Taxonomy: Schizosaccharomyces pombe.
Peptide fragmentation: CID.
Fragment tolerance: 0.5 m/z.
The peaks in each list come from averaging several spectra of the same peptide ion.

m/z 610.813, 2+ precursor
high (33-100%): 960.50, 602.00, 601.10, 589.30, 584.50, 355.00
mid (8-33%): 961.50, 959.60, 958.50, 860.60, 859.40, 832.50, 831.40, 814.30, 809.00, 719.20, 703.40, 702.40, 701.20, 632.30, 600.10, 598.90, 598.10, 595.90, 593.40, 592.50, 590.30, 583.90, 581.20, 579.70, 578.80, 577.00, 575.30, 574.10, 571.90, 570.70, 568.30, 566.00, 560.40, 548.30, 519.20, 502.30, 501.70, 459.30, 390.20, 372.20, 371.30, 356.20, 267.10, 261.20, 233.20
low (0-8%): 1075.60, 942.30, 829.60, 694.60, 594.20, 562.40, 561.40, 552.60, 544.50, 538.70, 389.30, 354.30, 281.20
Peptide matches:
1. M[+15.9949]LEELSLQNK [high]
Intensity explained: 37%
What each peak is:
589.30: y5
602.00: prec-H2O++
960.50: y8
831.40: y7
261.20: y2 or b2
702.40: y6
632.30: b5
590.30: y5 iso1
233.20: a2
390.20: b3
372.20: b3-H2O or y3-NH3
961.50: y8 iso1
502.30: y4
703.40: y6 iso1
719.20: b6
519.20: b4
371.30: y3-H2O
389.30: y3